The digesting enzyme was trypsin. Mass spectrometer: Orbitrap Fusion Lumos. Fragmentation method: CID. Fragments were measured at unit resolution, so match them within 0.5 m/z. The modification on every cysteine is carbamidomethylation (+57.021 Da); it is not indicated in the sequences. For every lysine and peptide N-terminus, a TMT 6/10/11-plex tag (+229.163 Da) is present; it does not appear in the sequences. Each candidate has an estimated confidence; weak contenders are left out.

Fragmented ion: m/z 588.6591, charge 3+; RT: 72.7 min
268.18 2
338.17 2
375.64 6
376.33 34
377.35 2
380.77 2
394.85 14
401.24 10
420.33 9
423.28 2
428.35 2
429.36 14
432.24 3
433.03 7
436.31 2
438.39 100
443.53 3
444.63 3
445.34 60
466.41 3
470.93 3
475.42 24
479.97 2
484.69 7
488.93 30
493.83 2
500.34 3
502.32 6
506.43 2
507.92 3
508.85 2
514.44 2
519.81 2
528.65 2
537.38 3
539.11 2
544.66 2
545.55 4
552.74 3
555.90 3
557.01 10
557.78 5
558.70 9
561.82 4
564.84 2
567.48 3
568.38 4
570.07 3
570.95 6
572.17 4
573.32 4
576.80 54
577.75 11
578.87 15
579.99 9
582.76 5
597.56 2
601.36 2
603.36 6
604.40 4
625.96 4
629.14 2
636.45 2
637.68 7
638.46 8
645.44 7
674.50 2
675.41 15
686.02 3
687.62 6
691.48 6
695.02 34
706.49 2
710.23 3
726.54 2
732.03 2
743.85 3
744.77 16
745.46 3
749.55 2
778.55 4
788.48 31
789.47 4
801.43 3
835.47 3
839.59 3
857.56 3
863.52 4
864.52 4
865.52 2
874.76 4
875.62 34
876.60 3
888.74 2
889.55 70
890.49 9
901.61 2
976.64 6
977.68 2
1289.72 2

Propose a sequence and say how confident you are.
GECVITPSTDVK
Posterior probability: 99%

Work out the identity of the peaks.
y1 at 376.33; y2 at 475.42; y4 at 691.48; y5 at 778.55; y6 at 875.62; y6++ at 438.39; y7 at 976.64; y7++ at 488.93; y8++ at 545.55; b4 at 675.41; b5 at 788.48; b5++ at 394.85; b6 at 889.55; b6++ at 445.34; b10 at 1289.72; b11++ at 695.02; y4-NH3 at 674.50; y6-H2O at 857.56; y6-H2O++ at 429.36; b9-H2O++ at 578.87; y1 isotope at 377.35; b5 isotope at 789.47; y6 isotope at 876.60; b6 isotope at 890.49; y7 isotope at 977.68

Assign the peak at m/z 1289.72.
m/z 1289.72 corresponds to b10, i.e. the first 10 residues (GECVITPSTD), charge 1+.

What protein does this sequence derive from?
Serine/threonine-protein kinase/endoribonuclease IRE1 (ERN1, O75460), residues 330 to 341.

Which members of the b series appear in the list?
b4, b5, b6, b10 and b11.

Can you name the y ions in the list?
y1, y2, y4, y5, y6, y7 and y8.